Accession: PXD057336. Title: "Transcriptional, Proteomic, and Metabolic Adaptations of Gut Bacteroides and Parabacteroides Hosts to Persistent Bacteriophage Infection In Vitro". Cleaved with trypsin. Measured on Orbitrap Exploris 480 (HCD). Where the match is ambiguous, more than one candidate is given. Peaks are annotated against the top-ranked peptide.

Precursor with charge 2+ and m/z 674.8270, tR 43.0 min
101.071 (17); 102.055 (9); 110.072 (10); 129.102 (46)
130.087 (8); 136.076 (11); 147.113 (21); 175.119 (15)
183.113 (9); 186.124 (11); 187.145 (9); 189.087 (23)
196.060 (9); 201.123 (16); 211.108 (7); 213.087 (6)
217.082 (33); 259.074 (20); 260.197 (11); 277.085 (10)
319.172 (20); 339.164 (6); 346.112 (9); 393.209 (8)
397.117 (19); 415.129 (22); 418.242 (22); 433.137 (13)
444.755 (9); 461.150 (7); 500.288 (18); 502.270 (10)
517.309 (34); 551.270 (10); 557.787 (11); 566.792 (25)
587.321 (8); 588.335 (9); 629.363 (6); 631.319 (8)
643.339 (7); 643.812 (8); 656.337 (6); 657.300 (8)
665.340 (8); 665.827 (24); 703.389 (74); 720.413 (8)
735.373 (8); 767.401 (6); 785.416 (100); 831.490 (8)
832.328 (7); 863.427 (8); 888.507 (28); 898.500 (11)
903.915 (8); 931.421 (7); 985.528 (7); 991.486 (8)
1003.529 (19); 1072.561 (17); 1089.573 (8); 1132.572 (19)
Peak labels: y1+ = 175.119, y3+ = 319.172, y4+ = 418.242, y5+ = 517.309, y6+ = 703.389, y7+ = 831.490, y8+ = 888.507, y8++ = 444.755, y9+ = 1003.529, y9++ = 502.270, y10+ = 1132.572, y10++ = 566.792, y11++ = 631.319, b2+ = 217.082, b4+ = 461.150, b8+ = 931.421, y5-NH3+ = 500.288, y9-H2O+ = 985.528, y10-H2O++ = 557.787, a2+ = 189.087, precursor-H2O++ = 665.827, int GK = 186.124, immonium E = 102.055
Candidate: SEEDGKWVVSGR 99%
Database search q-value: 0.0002; Observed mass: 1347.639 Da; Order not shown by the fragments: S10-G11